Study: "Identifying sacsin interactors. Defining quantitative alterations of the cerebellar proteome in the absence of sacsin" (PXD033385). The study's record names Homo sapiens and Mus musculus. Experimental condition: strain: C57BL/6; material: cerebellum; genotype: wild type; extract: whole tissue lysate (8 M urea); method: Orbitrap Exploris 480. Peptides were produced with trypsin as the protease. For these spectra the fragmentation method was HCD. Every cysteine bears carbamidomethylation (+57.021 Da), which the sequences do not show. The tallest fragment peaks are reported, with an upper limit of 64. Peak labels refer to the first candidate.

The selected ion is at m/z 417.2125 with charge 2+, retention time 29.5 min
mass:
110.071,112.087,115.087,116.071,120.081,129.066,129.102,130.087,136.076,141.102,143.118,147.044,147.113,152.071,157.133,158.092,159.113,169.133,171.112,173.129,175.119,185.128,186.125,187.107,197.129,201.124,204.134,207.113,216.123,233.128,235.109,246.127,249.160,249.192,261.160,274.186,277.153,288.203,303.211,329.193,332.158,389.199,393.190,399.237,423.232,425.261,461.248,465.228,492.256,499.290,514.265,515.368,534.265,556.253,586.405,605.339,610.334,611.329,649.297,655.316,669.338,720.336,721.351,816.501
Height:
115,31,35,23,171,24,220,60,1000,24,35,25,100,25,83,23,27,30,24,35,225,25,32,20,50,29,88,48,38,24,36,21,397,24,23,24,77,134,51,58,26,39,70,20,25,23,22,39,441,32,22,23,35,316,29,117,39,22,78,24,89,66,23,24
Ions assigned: imm(R-NH3) at 112.087 | a2 at 157.133 | y1-NH3 at 158.092 | y1 at 175.119 | b2 at 185.128 | y2 at 288.203 | y4 at 534.265 | y5 at 649.297 | y6 at 720.336
Candidate peptides:
* LADMDLR, probability 85%
Elemental formula: C34H60N10O12S | Calculated monoisotopic mass: 832.4113 Da | Error: -1.0 ppm | Bond coverage: 5 of 6 | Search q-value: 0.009 | Measured neutral mass: 832.410 Da | Order not shown by the fragments: M4-D5